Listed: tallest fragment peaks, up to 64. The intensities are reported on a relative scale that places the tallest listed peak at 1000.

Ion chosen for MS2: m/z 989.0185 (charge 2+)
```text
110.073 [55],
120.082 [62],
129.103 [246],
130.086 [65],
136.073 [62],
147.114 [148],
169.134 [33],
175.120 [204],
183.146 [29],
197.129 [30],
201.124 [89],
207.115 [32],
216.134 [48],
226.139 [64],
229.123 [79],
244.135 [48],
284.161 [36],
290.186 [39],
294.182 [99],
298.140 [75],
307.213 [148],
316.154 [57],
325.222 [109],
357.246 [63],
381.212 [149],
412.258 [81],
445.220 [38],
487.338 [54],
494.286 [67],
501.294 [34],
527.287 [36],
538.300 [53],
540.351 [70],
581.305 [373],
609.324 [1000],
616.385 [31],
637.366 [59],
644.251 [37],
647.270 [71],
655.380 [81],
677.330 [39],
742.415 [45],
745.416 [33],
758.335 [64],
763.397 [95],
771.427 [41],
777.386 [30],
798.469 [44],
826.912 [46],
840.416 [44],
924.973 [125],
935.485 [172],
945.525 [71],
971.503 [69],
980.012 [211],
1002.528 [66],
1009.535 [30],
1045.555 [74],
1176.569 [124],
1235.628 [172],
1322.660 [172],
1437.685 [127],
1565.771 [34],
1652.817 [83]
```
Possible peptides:
1) KPVSKDSPETYEEALKR [near certain, 99%]
Modified residues: none | Theoretical neutral mass: 1976.0215 Da | Precursor mass error: +0.5 ppm | Explained intensity: 32% | Observed mass: 1976.022 Da | Residues the ladder does not order: P2-V3, P8-E9, T10-Y11, A14-K16
Marked peaks: 980.012 (precursor-H2O++); 175.120 (y1); 1235.628 (y10); 1322.660 (y11); 307.213 (b3-H2O); 1437.685 (y12); 924.973 (y16++); 325.222 (b3); 1652.817 (y14); 655.380 (b6); 412.258 (b4); 540.351 (b5); 637.366 (b6-H2O); 487.338 (y4); 826.912 (y14++); 742.415 (b7); 284.161 (internal-PVS); 527.287 (internal-PVSKD); 1565.771 (y13); 745.416 (y6); 616.385 (y5); 1009.535 (y8)

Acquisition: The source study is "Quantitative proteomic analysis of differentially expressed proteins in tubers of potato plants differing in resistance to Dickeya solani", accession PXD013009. The sample analysed here came from Solanum tuberosum. Conditions of this sample: material: tuber tissue. The peptides come from proteins digested with trypsin. Acquired on Q Exactive.